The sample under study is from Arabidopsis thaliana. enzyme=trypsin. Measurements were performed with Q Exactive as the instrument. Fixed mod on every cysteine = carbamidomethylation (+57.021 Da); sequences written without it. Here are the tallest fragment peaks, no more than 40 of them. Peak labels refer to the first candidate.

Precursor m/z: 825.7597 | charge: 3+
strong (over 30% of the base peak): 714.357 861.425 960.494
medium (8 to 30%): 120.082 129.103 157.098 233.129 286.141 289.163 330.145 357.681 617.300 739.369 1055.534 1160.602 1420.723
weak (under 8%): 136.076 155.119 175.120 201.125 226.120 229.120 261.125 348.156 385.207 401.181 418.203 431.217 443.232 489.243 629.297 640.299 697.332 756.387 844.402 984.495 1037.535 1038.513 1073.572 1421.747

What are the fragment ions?
Imm-F at 120.082, a2 at 129.103, Imm-Y at 136.076, b2 at 157.098, y1 at 175.120, internal VT at 201.125, internal PQ at 226.120, internal VE at 229.120, internal PY-28 at 233.129, internal PY at 261.125, b3 at 286.141, y2 at 289.163, internal PYS-18 at 330.145, internal PYS at 348.156, y6^2 at 357.681, b4 at 385.207, y3-17 at 401.181, y3 at 418.203, y7^2 at 431.217, y4 at 489.243, y5 at 617.300, b7-17 at 640.299, y6-17 at 697.332, y6 at 714.357, b8-17 at 739.369, b8 at 756.387, y7-17 at 844.402, y7 at 861.425, y8 at 960.494, b10 at 984.495, b11-18 at 1037.535, b11-17 at 1038.513, b11 at 1055.534, y9 at 1073.572, y10 at 1160.602, y12 at 1420.723

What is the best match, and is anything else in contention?
* GVEVTNGVVEAPYSIVFPQAENR, probability 0.99